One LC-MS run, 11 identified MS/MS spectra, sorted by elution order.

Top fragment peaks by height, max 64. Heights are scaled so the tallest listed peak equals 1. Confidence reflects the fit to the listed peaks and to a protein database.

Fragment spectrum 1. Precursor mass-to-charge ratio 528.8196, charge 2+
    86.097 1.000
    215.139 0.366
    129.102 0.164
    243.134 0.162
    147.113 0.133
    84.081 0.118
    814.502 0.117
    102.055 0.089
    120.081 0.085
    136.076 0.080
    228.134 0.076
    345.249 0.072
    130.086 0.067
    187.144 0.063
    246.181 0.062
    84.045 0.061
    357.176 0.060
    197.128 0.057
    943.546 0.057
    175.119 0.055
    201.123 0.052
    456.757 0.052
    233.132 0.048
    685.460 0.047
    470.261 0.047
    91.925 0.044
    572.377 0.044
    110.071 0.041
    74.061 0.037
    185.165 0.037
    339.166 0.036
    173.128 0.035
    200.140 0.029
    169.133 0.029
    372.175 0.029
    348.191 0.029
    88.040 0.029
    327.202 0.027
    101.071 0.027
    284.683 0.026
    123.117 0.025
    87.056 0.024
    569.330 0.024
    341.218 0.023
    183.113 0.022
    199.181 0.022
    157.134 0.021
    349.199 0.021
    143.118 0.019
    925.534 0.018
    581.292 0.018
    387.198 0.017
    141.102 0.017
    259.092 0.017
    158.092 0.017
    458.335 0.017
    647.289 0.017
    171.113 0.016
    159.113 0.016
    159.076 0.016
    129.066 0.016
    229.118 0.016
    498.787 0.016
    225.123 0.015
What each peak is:
- 147.113: y1 +K
- 246.181: y2 +V
- 345.249: y3 +V
- 458.335: y4 +I
- 572.377: y5 +N
- 685.460: y6 +I
- 814.502: y7 +E
- 943.546: y8 +E
- 243.134: b2 +LE
- 372.175: b3 +E
- 129.102: y1-H2O
- 130.086: y1-NH3
- 925.534: y8-H2O
- 225.123: b2-H2O
- 581.292: b5-H2O
- 215.139: a2
- 200.140: int. IN-CO
- 228.134: int. IN
- 259.092: int. EE
- 327.202: int. NIV
- 339.166: int. EIN-H2O
- 341.218: int. INI
- 357.176: int. EIN
- 470.261: int. EINI
- 84.045: Imm-E-H2O
- 84.081: Imm-K-NH3
- 86.097: Imm-L/I
- 87.056: Imm-N
- 102.055: Imm-E
Best match: LEEINIVVK
Posterior probability: 0.99
Calculated monoisotopic mass: 1055.6227 Da; Source protein: Translation initiation factor IF-2 (infB, A3DE44); Observed mass: 1055.625 Da

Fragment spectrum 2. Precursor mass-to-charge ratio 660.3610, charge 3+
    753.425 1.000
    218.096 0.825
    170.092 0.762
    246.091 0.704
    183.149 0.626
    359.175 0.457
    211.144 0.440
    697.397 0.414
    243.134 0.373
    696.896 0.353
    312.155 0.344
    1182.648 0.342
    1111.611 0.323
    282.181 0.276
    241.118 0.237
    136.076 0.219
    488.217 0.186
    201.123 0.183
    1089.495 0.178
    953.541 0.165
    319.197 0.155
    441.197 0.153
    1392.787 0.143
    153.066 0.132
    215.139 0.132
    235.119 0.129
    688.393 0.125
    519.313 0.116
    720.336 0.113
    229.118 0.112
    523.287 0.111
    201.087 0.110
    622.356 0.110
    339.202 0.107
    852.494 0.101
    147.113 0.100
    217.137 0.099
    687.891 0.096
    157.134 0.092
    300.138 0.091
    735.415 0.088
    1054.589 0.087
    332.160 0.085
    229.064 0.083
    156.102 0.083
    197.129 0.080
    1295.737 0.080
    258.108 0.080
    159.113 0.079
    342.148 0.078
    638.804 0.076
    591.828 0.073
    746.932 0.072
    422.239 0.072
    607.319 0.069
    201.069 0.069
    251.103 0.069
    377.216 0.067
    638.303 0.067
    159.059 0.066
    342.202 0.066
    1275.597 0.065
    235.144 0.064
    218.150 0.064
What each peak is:
- 147.113: y1 +K
- 218.150: y2 +A
- 319.197: y3 +T
- 519.313: y5 +TV
- 753.425: y7 +PH
- 377.216: y7(2+)
- 852.494: y8 +V
- 953.541: y9 +T
- 1054.589: y10 +T
- 1111.611: y11 +G
- 1182.648: y12 +A
- 591.828: y12(2+)
- 1295.737: y13 +L
- 1392.787: y14 +P
- 696.896: y14(2+)
- 246.091: b2 +NM
- 359.175: b3 +I
- 488.217: b4 +E
- 201.123: y2-NH3
- 735.415: y7-H2O
- 687.891: y14-H2O(2+)
- 229.064: b2-NH3
- 342.148: b3-NH3
- 218.096: a2
- 183.149: int. PL-CO
- 197.129: int. VP
- 211.144: int. PL
- 215.139: int. IE-CO
- 229.118: int. EV
- 235.119: int. PH
- 243.134: int. IE
- 282.181: int. PLA
- 339.202: int. PLAG
- 342.202: int. IEV
- 607.319: int. PHTVTA
- 688.393: y14-H2O(2+) isotope
- 697.397: y14(2+) isotope
Best match: NMIEVPLAGTTVPHTVTAK
Posterior probability: 0.99
Calculated monoisotopic mass: 1978.0557 Da; Source protein: Small ribosomal subunit protein uS5 (rpsE, B5Y970); Observed mass: 1978.061 Da

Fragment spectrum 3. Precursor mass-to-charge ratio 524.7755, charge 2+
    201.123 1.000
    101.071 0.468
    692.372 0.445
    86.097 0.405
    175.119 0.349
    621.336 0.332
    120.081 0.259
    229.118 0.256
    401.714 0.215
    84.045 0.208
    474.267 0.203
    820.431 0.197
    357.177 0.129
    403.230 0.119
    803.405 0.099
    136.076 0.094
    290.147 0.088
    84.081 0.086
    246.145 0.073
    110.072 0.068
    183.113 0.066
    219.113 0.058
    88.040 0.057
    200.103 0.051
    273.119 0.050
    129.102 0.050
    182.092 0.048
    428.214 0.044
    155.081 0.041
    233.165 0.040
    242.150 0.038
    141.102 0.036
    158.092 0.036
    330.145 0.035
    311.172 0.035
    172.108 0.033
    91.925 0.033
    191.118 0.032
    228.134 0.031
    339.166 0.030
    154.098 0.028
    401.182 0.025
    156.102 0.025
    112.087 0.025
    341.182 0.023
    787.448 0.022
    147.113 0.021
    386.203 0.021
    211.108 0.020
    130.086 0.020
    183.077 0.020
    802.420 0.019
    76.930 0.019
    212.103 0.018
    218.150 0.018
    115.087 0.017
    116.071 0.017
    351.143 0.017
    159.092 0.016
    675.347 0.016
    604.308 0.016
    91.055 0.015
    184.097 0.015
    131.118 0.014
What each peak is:
- 175.119: y1 +R
- 290.147: y2 +D
- 403.230: y3 +L
- 474.267: y4 +A
- 621.336: y5 +F
- 311.172: y5(2+)
- 692.372: y6 +A
- 820.431: y7 +Q
- 229.118: b2 +DL
- 357.177: b3 +Q
- 428.214: b4 +A
- 158.092: y1-NH3
- 273.119: y2-NH3
- 386.203: y3-NH3
- 604.308: y5-NH3
- 675.347: y6-NH3
- 802.420: y7-H2O
- 803.405: y7-NH3
- 401.714: y7-H2O(2+)
- 211.108: b2-H2O
- 339.166: b3-H2O
- 88.040: a1
- 201.123: a2
- 172.108: int. QA-CO
- 191.118: int. AF-CO
- 200.103: int. QA
- 219.113: int. AF
- 242.150: int. LQ
- 84.045: Imm-Q-NH3
- 86.097: Imm-L/I
- 101.071: Imm-Q
- 112.087: Imm-R-NH3
- 120.081: Imm-F
Best match: DLQAFALDR
Posterior probability: 0.99
Calculated monoisotopic mass: 1047.5349 Da; Source protein: Inorganic pyrophosphatase (ppa, O26363); Observed mass: 1047.536 Da

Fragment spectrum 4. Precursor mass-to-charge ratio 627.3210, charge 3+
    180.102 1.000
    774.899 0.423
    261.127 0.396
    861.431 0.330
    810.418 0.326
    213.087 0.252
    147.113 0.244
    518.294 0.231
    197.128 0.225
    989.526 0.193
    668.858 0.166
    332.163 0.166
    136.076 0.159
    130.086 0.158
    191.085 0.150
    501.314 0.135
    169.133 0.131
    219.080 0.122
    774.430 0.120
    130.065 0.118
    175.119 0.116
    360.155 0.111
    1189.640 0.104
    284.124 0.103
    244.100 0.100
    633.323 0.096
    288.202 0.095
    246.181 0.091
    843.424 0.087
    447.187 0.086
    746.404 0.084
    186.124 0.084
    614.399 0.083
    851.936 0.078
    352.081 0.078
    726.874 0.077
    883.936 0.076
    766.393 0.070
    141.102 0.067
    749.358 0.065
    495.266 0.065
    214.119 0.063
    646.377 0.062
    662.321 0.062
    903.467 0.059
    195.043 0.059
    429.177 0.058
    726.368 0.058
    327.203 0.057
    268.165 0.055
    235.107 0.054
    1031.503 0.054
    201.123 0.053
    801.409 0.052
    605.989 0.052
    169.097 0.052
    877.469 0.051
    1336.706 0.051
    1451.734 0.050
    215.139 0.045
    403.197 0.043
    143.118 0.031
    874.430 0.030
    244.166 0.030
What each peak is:
- 147.113: y1 +K
- 246.181: y2 +V
- 518.294: y5 +GNT
- 633.323: y6 +D
- 746.404: y7 +L
- 861.431: y8 +D
- 989.526: y9 +K
- 495.266: y9(2+)
- 1189.640: y11 +SL
- 1336.706: y12 +F
- 668.858: y12(2+)
- 1451.734: y13 +D
- 726.368: y13(2+)
- 774.899: y14(2+) +P
- 810.418: y15(2+) +A
- 883.936: y16(2+) +M[Oxidation]
- 261.127: b2 +IM[Oxidation]
- 332.163: b3 +A
- 130.086: y1-NH3
- 843.424: y8-H2O
- 766.393: y14-NH3(2+)
- 801.409: y15-H2O(2+)
- 851.936: y16-CH4SO(2+)
- 197.128: b2-CH4SO
- 268.165: b3-CH4SO
- 605.989: precursor-CH4SO(3+)
- 141.102: int. AP-CO
- 169.097: int. AP
- 191.085: int. M[Oxidation]A-CO
- 201.123: int. SL
- 213.087: int. PD
- 219.080: int. M[Oxidation]A
- 235.107: int. FS
- 284.124: int. APD
- 360.155: int. PDF
- 447.187: int. PDFS
- 726.874: y13(2+) isotope
Best match: IM[Oxidation]APDFSLKDLDGNTVK
Posterior probability: 0.99
Calculated monoisotopic mass: 1878.9397 Da; Source protein: Alkyl hydroperoxide reductase/ Thiol specific antioxidant/ Mal allergen (Cthe_1947, A3DGT6); Observed mass: 1878.941 Da

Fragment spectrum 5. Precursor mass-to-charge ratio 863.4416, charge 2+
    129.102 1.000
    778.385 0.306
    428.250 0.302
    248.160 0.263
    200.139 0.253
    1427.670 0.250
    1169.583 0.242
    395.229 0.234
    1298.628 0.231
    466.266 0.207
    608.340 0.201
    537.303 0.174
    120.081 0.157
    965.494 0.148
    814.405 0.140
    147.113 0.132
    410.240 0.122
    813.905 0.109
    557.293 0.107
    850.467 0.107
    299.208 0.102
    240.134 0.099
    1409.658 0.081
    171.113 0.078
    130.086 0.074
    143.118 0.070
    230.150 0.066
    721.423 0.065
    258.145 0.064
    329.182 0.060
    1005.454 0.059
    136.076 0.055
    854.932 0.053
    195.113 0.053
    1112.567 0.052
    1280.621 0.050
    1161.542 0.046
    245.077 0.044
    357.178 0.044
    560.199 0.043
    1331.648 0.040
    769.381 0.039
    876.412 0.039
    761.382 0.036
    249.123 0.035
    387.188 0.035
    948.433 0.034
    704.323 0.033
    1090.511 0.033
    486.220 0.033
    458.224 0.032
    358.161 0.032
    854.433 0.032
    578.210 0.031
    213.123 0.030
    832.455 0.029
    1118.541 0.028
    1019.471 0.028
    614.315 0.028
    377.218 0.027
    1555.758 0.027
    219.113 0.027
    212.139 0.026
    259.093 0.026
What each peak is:
- 147.113: y1 +K
- 248.160: y2 +T
- 395.229: y3 +F
- 466.266: y4 +A
- 537.303: y5 +A
- 608.340: y6 +A
- 721.423: y7 +I
- 850.467: y8 +E
- 965.494: y9 +D
- 1112.567: y10 +F
- 1169.583: y11 +G
- 1298.628: y12 +E
- 1427.670: y13 +E
- 1555.758: y14 +K
- 778.385: y14(2+)
- 813.905: y15(2+) +A
- 171.113: b2 +VA
- 299.208: b3 +K
- 428.250: b4 +E
- 557.293: b5 +E
- 614.315: b6 +G
- 761.382: b7 +F
- 876.412: b8 +D
- 1005.454: b9 +E
- 1118.541: b10 +I
- 1331.648: b13 +AAA
- 129.102: y1-H2O
- 130.086: y1-NH3
- 230.150: y2-H2O
- 377.218: y3-H2O
- 832.455: y8-H2O
- 1280.621: y12-H2O
- 1409.658: y13-H2O
- 769.381: y14-H2O(2+)
- 410.240: b4-H2O
- 143.118: a2
- 854.433: precursor-H2O(2+)
- 854.932: precursor-NH3(2+)
- 200.139: int. AK
- 219.113: int. AF
- 240.134: int. KE-H2O
- 245.077: int. DE
- 249.123: int. FT
- 258.145: int. KE
- 259.093: int. EE
- 329.182: int. AKE
- 358.161: int. DEI
- 387.188: int. KEE
- 458.224: int. AKEE
- 120.081: Imm-F
- 814.405: y15(2+) isotope
Best match: VAKEEGFDEIAAAFTK
Posterior probability: 0.99
Calculated monoisotopic mass: 1724.8621 Da; Source protein: Rubrerythrin (Cthe_0860, A3DDR5); Observed mass: 1724.869 Da

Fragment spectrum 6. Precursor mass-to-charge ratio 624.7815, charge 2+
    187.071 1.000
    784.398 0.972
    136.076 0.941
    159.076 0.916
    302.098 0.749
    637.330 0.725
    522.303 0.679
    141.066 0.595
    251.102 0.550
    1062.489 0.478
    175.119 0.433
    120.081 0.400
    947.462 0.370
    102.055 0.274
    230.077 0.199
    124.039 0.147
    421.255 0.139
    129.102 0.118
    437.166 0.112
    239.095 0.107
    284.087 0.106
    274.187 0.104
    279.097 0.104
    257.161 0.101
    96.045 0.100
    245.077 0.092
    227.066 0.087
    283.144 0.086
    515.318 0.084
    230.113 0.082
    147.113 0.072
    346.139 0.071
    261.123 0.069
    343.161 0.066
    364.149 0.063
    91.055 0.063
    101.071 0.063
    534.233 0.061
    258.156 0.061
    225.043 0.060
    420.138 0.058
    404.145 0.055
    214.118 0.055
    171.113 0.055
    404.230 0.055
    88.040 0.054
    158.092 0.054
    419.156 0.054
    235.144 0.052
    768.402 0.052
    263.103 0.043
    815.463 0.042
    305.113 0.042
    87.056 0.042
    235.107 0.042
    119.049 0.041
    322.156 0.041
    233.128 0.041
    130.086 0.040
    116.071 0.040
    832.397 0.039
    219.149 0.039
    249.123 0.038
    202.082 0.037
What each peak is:
- 175.119: y1 +R
- 274.187: y2 +V
- 421.255: y3 +F
- 522.303: y4 +T
- 637.330: y5 +D
- 784.398: y6 +F
- 947.462: y7 +Y
- 1062.489: y8 +D
- 187.071: b2 +GE
- 302.098: b3 +D
- 158.092: y1-NH3
- 257.161: y2-NH3
- 404.230: y3-NH3
- 284.087: b3-H2O
- 159.076: a2
- 227.066: int. ED-H2O
- 235.107: int. FD-CO
- 245.077: int. ED
- 249.123: int. TF
- 251.102: int. DY-CO
- 263.103: int. FD
- 279.097: int. DY
- 346.139: int. FDT-H2O
- 364.149: int. FDT
- 88.040: Imm-D
- 102.055: Imm-E
- 120.081: Imm-F
- 136.076: Imm-Y
Best match: GEDYFDTFVR
Posterior probability: 0.99
Calculated monoisotopic mass: 1247.5459 Da; Source protein: Putative phosphate transport regulator (Cst_c11110, L7VMZ6); Observed mass: 1247.548 Da

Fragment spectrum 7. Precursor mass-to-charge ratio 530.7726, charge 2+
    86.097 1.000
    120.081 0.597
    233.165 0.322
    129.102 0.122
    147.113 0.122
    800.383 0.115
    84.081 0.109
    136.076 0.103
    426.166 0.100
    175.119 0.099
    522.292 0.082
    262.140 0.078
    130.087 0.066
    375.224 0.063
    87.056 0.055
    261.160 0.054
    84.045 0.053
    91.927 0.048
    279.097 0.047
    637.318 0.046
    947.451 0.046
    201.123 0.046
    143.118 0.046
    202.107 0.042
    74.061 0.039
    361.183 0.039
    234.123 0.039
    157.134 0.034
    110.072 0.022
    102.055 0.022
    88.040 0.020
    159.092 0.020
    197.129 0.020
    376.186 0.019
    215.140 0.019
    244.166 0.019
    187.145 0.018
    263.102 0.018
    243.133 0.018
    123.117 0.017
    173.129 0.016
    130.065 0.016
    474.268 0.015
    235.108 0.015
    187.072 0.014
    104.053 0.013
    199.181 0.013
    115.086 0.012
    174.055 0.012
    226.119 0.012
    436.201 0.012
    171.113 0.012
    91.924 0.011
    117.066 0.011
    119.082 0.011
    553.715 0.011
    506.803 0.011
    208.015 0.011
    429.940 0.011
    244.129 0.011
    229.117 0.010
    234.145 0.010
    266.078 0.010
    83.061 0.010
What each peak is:
- 147.113: y1 +K
- 262.140: y2 +D
- 375.224: y3 +L
- 522.292: y4 +F
- 637.318: y5 +D
- 800.383: y6 +Y
- 947.451: y7 +F
- 261.160: b2 +LF
- 129.102: y1-H2O
- 130.087: y1-NH3
- 244.129: y2-H2O
- 233.165: a2
- 201.123: int. LD-CO
- 229.117: int. LD
- 235.108: int. DF-CO
- 263.102: int. DF
- 279.097: int. YD
- 376.186: int. DFL
- 426.166: int. FYD
- 84.081: Imm-K-NH3
- 86.097: Imm-L/I
- 88.040: Imm-D
- 120.081: Imm-F
- 136.076: Imm-Y
Best match: LFYDFLDK
Posterior probability: 0.99
Calculated monoisotopic mass: 1059.5277 Da; Source protein: Methylenetetrahydrofolate reductase (Cthe_0099, A3DBL1); Observed mass: 1059.531 Da

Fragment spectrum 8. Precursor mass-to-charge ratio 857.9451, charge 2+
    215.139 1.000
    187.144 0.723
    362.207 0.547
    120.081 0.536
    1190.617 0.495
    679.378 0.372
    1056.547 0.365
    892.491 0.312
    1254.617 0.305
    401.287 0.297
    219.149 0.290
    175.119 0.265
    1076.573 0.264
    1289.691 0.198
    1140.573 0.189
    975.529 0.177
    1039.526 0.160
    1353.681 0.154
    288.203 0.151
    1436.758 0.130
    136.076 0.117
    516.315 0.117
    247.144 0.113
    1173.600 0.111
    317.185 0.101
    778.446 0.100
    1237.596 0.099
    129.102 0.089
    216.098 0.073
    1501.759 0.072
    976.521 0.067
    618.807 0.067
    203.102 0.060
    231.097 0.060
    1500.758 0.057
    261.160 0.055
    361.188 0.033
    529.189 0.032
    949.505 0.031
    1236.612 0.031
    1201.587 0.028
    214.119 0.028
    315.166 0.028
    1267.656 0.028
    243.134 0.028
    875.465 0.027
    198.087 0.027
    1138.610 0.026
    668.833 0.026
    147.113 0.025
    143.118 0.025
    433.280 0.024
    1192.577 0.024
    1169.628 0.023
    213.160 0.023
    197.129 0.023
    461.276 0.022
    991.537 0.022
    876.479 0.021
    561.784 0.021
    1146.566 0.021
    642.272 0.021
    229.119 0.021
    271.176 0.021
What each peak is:
- 175.119: y1 +R
- 288.203: y2 +I
- 401.287: y3 +I
- 516.315: y4 +D
- 679.378: y5 +Y
- 778.446: y6 +V
- 892.491: y7 +N
- 1039.526: y8 +M[Oxidation]
- 1140.573: y9 +T
- 1254.617: y10 +N
- 1353.681: y11 +V
- 1500.758: y12 +F
- 215.139: b2 +TL
- 362.207: b3 +F
- 461.276: b4 +V
- 271.176: y2-NH3
- 875.465: y7-NH3
- 975.529: y8-CH4SO
- 1076.573: y9-CH4SO
- 561.784: y9-H2O(2+)
- 1190.617: y10-CH4SO
- 1236.612: y10-H2O
- 1237.596: y10-NH3
- 618.807: y10-H2O(2+)
- 1289.691: y11-CH4SO
- 668.833: y11-NH3(2+)
- 1436.758: y12-CH4SO
- 197.129: b2-H2O
- 187.144: a2
- 433.280: a4
- 198.087: int. NT-H2O
- 214.119: int. VN
- 216.098: int. NT
- 219.149: int. FV-CO
- 229.119: int. DI
- 247.144: int. FV
- 261.160: int. LF
- 315.166: int. VNT
- 361.188: int. FVN
- 120.081: Imm-F
- 136.076: Imm-Y
- 1501.759: y12 isotope
Best match: TLFVNTM[Oxidation]NVYDIIR
Posterior probability: 0.99
Calculated monoisotopic mass: 1713.8760 Da; Source protein: Large ribosomal subunit protein uL4 (rplD, A3DJH3); Observed mass: 1713.876 Da

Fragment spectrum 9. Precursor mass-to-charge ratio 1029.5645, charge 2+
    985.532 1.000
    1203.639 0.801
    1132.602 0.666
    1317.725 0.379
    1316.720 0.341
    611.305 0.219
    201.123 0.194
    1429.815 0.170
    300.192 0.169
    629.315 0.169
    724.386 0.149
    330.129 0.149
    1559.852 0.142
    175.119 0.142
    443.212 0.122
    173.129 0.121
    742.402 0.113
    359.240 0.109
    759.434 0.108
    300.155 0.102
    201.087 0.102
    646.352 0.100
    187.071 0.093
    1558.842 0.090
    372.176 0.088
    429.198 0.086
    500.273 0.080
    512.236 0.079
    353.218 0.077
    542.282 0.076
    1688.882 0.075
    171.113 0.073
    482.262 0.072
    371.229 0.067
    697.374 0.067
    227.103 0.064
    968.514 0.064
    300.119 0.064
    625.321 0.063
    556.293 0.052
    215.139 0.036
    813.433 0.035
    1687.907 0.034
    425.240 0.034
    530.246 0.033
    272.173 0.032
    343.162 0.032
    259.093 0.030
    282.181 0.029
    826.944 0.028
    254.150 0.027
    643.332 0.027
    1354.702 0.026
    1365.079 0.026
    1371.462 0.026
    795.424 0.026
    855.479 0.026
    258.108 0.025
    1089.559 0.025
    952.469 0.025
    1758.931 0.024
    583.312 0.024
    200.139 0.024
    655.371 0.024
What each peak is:
- 175.119: y1 +R
- 359.240: y3 +AI
- 646.352: y6 +GTE
- 759.434: y7 +L
- 985.532: y9 +PE
- 1132.602: y10 +F
- 1203.639: y11 +A
- 1316.720: y12 +I
- 1429.815: y13 +L
- 1558.842: y14 +E
- 1758.931: y16 +AE
- 201.123: b2 +SI
- 300.192: b3 +V
- 371.229: b4 +A
- 500.273: b5 +E
- 629.315: b6 +E
- 742.402: b7 +L
- 855.479: b8 +I
- 968.514: y9-NH3
- 282.181: b3-H2O
- 353.218: b4-H2O
- 482.262: b5-H2O
- 611.305: b6-H2O
- 724.386: b7-H2O
- 173.129: a2
- 171.113: int. VA
- 201.087: int. AE
- 227.103: int. PE
- 259.093: int. EE
- 300.155: int. VAE
- 330.129: int. AEE
- 372.176: int. EEL
- 429.198: int. VAEE
- 443.212: int. AEEL
- 1317.725: y12 isotope
- 1559.852: y14 isotope
Best match: SIVAEELIAFPELGTEAIR
Posterior probability: 0.99
Calculated monoisotopic mass: 2057.1045 Da; Source protein: Hydro-lyase, Fe-S type, tartrate/fumarate subfamily, beta subunit (Cthe_3091, A3DK07); Observed mass: 2057.114 Da

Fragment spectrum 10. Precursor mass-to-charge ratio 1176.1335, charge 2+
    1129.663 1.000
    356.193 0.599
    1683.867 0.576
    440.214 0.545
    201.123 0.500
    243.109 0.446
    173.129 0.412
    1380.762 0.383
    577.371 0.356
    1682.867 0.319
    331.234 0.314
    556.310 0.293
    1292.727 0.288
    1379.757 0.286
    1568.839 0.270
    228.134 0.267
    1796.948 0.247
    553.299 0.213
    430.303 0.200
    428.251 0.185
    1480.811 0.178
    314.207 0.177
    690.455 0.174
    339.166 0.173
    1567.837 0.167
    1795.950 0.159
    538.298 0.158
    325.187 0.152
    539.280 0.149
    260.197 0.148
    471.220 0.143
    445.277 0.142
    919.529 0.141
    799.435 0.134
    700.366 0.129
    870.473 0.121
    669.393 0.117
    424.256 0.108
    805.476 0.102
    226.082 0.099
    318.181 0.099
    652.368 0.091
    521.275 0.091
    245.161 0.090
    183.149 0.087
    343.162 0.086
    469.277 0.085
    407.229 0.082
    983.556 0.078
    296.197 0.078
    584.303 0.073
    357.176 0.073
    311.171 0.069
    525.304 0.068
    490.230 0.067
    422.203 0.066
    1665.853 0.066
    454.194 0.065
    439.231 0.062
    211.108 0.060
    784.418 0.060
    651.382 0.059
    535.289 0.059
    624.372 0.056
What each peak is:
- 260.197: y2 +LK
- 331.234: y3 +A
- 430.303: y4 +V
- 577.371: y5 +F
- 690.455: y6 +I
- 805.476: y7 +D
- 919.529: y8 +N
- 1129.663: y10 +PI
- 1292.727: y11 +Y
- 1379.757: y12 +S
- 1480.811: y13 +T
- 1567.837: y14 +S
- 1682.867: y15 +D
- 1795.950: y16 +I
- 201.123: b2 +TV
- 314.207: b3 +L
- 428.251: b4 +N
- 556.310: b5 +Q
- 669.393: b6 +I
- 784.418: b7 +D
- 296.197: b3-H2O
- 538.298: b5-H2O
- 539.280: b5-NH3
- 651.382: b6-H2O
- 652.368: b6-NH3
- 173.129: a2
- 228.134: int. LN
- 243.109: int. NQ
- 318.181: int. FVA
- 325.187: int. PIN
- 343.162: int. IND
- 356.193: int. LNQ
- 357.176: int. QID
- 440.214: int. PIND
- 469.277: int. LNQI
- 471.220: int. NQID
- 490.230: int. NDIF
- 553.299: int. PINDI
- 700.366: int. PINDIF
- 1380.762: y12 isotope
- 1568.839: y14 isotope
- 1683.867: y15 isotope
- 1796.948: y16 isotope
Best match: TVLNQIDSTSYPINDIFVALK
Posterior probability: 0.99
Calculated monoisotopic mass: 2350.2420 Da; Source protein: Fimbrial assembly family protein (Cthe_1102, A3DEF5); Observed mass: 2350.252 Da

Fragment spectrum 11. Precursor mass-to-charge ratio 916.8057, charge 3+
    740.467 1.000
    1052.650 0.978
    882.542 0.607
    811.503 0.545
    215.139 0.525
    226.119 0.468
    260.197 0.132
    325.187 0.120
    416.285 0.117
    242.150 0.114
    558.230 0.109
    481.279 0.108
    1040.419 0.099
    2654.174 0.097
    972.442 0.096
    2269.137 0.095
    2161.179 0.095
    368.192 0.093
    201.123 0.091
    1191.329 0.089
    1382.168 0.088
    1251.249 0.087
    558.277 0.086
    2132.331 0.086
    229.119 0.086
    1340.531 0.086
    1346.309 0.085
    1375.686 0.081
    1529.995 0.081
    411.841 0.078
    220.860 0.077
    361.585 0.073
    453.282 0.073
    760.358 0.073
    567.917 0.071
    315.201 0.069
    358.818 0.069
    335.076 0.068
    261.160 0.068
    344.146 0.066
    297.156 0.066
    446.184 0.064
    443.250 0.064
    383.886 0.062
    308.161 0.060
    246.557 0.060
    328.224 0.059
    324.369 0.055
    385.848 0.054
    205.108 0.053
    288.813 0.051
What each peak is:
- 260.197: y2 +LK
- 416.285: y4 +GV
- 740.467: y7 +PQV
- 811.503: y8 +A
- 882.542: y9 +A
- 1052.650: y11 +GL
- 215.139: b2 +TL
- 328.224: b3 +L
- 443.250: b4 +D
- 558.277: b5 +D
- 760.358: b7 +MA
- 972.442: b9-H2O
- 201.123: int. LD-CO
- 226.119: int. PQ
- 229.119: int. LD
- 242.150: int. GLA
- 297.156: int. APQ
- 325.187: int. PQV
- 344.146: int. LDD
- 368.192: int. AAPQ
- 481.279: int. PQVGV
Best match: TLLDDMAETMYAANGVGLAAPQVGVLK
Posterior probability: 0.90
Calculated monoisotopic mass: 2747.3874 Da; Source protein: Peptide deformylase (def, A3DCX4); Observed mass: 2747.395 Da

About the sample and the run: Experimental condition: organism: SEM1b microbial consortium (Ruminiclostridium thermocellum, Coprothermobacter proteolyticus, Methanothermobacter thermautotrophicus and others); material: cells from culture; medium: spruce cellulose medium; time: 13 h. The digesting enzyme was trypsin. Fragment spectra were generated by HCD and measured on Q Exactive.